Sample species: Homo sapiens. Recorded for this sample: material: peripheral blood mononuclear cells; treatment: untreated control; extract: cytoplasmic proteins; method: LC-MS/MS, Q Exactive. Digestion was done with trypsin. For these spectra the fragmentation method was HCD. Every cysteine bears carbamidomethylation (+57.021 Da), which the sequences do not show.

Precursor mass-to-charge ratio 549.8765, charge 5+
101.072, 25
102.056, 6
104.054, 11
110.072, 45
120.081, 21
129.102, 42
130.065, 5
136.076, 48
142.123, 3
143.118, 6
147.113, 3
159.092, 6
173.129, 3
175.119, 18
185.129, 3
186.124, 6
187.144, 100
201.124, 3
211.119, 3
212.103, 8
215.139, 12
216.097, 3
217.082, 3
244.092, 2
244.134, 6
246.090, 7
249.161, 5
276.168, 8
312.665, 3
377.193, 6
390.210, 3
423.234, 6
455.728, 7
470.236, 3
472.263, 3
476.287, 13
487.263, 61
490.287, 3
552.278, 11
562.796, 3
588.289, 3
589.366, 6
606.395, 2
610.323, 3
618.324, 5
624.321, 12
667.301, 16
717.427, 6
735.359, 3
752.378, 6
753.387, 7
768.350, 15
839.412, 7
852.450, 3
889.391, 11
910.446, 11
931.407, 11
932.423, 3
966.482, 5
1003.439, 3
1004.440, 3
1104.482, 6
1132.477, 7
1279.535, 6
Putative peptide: TLYGRPNWDNEFKTIASQHPNTR
Match probability: 99%
Molecular formula: C121H181N37O37 | Theoretical neutral mass: 2744.3419 Da | Backbone bonds with an ion: 10 of 22 | From protein: NADPH oxidase 2 (CYBB, P04839) | Residues: 509-531 | Protein's organism: Homo sapiens | Residues whose order the peaks leave open: T1-L2, Y3-K13, T14-I15
Explained peaks:
101.072 imm Q
102.056 imm E
110.072 imm H
120.081 imm F
136.076 imm Y
159.092 imm W
175.119 y1
185.129 internal IA
187.144 a2
212.103 internal PN
215.139 b2
216.097 internal SQ
244.092 internal NE
244.134 y4^2+
276.168 y2
312.665 y5^2+
377.193 internal YGR
390.210 y3
455.728 y8^2+
470.236 y4-NH3
487.263 y4
562.796 y10^2+
618.324 y11-NH3^2+
624.321 y5
735.359 y6-NH3
752.378 y6
839.412 y7
910.446 y8